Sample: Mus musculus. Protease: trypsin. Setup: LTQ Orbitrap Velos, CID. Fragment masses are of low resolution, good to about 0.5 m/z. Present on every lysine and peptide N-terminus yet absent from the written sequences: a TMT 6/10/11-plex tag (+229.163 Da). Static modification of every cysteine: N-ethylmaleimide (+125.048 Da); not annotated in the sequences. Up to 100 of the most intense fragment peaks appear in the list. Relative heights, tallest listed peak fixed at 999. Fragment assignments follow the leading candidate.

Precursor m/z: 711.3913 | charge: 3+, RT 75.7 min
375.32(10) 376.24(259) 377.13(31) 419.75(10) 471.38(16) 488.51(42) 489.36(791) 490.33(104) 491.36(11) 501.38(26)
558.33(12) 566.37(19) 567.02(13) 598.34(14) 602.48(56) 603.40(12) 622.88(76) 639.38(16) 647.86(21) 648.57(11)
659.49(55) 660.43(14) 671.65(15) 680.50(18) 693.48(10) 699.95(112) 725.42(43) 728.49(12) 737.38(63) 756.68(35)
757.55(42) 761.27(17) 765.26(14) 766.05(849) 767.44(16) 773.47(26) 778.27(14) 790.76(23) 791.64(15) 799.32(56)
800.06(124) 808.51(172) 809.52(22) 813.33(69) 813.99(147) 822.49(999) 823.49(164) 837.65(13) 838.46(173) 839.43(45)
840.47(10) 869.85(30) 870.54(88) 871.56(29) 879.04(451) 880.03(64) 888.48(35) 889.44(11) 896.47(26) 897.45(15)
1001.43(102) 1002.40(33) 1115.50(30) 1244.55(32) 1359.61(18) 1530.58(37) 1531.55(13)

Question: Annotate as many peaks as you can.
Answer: 376.24 (y1 +K); 489.36 (y2 +I); 602.48 (y3 +I); 659.49 (y4 +G); 773.47 (y5 +N); 888.48 (y6 +D); 647.86 (y9^2 +YNE); 725.42 (b4); 838.46 (b5 +I); 1001.43 (b6 +Y); 1115.50 (b7 +N); 1244.55 (b8 +E); 622.88 (b8^2); 1359.61 (b9 +D); 737.38 (b10^2 +N); 1530.58 (b11 +G); 766.05 (b11^2); 822.49 (b12^2 +I); 879.04 (b13^2 +I); 870.54 (y6-H2O); 813.33 (b12-H2O^2); 869.85 (b13-H2O^2); 377.13 (y1 isotope); 490.33 (y2 isotope); 603.40 (y3 isotope); 660.43 (y4 isotope); 839.43 (b5 isotope); 889.44 (y6 isotope); 1002.40 (b6 isotope); 1531.55 (b11 isotope)

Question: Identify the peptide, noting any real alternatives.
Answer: GPCIIYNEDNGIIK
Reliability: 99%
Alternative assignments: nothing close